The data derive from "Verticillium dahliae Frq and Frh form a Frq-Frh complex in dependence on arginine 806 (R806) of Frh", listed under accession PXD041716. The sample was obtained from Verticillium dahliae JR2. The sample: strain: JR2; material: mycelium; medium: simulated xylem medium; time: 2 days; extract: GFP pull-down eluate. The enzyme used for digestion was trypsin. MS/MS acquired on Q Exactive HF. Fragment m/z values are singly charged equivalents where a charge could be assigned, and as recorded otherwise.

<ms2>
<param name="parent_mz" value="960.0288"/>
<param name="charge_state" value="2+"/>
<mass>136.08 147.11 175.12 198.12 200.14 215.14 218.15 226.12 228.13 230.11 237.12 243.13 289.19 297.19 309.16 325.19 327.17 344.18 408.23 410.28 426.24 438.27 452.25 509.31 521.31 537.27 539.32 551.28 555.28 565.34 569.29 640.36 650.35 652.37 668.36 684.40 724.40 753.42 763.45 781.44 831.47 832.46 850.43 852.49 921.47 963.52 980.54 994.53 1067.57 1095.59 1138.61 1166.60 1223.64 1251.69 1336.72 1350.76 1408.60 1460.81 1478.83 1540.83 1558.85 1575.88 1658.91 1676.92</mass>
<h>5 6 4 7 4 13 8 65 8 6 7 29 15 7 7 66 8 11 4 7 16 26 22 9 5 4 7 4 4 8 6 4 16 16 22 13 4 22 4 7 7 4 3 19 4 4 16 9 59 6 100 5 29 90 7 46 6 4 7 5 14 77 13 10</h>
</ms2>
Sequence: IETPQVIASQVTSLYAAK [0.99]
Molecular formula: C86H143N21O28
Error: +1.0 ppm
Matched intensity: 84%
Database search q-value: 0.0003
Neutral mass: 1918.043 Da
Assigned peaks: immonium Y 136.08, y1 147.11, internal-PQ-CO 198.12, y2-H2O 200.14, a2 215.14, y2 218.15, internal-PQ 226.12, internal-QV 228.13, b2 243.13, y3 289.19, internal-TPQ-H2O 309.16, internal-PQV 325.19, internal-TPQ 327.17, b3 344.18, internal-PQVI 438.27, y4 452.25, internal-PQVIA 509.31, b5-H2O 551.28, y5 565.34, b5 569.29, a6 640.36, b6-H2O 650.35, y6 652.37, b6 668.36, y7 753.42, b7 781.44, b8 852.49, y9-NH3 963.52, y9 980.54, b10 1067.57, y11 1138.61, y12 1251.69, b13-H2O 1336.72, y13 1350.76, y14-H2O 1460.81, y14 1478.83, y15-NH3 1558.85, y15 1575.88, y16-H2O 1658.91, y16 1676.92